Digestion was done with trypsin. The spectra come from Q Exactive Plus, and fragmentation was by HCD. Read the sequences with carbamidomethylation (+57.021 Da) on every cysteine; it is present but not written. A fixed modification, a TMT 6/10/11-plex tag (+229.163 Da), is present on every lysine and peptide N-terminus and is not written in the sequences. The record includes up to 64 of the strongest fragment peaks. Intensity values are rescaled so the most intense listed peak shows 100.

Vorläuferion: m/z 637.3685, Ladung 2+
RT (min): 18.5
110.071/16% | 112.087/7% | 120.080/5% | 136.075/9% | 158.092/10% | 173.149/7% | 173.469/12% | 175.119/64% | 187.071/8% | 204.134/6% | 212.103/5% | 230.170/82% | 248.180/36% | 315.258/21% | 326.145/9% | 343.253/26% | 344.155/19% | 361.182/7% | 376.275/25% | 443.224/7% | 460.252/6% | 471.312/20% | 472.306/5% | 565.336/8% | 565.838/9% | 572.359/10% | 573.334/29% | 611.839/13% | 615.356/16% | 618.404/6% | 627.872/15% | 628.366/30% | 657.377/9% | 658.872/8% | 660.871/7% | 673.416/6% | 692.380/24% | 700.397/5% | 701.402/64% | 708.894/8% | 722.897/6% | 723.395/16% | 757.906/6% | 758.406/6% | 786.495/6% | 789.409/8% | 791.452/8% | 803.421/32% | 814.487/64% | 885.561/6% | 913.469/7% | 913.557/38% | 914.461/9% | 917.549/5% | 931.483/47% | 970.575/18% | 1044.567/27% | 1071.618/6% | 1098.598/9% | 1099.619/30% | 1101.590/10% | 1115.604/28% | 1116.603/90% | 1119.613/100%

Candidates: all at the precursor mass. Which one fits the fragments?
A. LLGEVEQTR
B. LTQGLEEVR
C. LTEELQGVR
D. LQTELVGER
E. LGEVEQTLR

D: LQTELVGER. Ion types: b and y; matched: 4 for A, 5 for B, 7 for C, 14 for D and 4 for E.

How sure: 0.99
Ion assignments:
112.087	Imm-R-NH3
158.092	y1-NH3
175.119	y1
187.071	GE internal
230.170	whole tag
315.258	a1
343.253	b1
344.155	y3-NH3
361.182	y3
443.224	y4-NH3
460.252	y4
471.312	b2
572.359	b3
573.334	y5
628.366	precursor-H2O(2+)
701.402	b4
786.495	a5
803.421	y7
814.487	b5
885.561	a6
913.469	y8-H2O
913.557	b6
914.461	y8-NH3
931.483	y8
970.575	b7
1071.618	a8
1099.619	b8